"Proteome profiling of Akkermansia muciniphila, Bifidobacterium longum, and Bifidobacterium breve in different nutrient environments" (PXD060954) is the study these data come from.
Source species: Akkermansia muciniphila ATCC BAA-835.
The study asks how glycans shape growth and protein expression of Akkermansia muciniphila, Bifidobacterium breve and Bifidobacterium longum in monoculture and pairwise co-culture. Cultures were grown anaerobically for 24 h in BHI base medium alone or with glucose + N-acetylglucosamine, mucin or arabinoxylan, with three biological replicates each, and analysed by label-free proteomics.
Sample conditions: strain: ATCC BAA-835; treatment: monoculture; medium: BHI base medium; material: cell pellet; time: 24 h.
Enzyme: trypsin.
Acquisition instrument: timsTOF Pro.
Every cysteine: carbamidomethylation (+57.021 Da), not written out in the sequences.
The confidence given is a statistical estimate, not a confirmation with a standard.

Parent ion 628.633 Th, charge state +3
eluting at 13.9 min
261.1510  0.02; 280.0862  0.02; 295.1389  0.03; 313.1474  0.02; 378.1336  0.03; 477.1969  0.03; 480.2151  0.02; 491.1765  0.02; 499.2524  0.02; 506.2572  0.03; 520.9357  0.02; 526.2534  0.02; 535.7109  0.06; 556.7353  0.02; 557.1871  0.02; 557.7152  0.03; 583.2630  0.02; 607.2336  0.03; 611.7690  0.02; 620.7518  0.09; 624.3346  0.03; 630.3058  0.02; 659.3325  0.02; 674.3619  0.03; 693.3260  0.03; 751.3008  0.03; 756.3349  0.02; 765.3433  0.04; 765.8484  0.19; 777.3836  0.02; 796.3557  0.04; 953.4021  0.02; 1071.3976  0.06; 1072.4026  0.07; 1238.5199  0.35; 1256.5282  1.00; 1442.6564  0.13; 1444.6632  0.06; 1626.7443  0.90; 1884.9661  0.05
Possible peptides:
1. ASVPSGASTGEHEAWELR [high]
Modified residues: none
Explained intensity: 33%
Cleavages seen: 5 of 17
Measured neutral mass: 1882.877 Da
Order not fixed by the main ion series: A1-V3, A7-E13, A14-R18
Peaks accounted for:
1626.7443 → y15
1442.6564 → y13
765.3433 → y14++
674.3619 → y5
693.3260 → y12++
756.3349 → y14-H2O++
313.1474 → internal PSGA
526.2534 → y8-H2O++
499.2524 → b6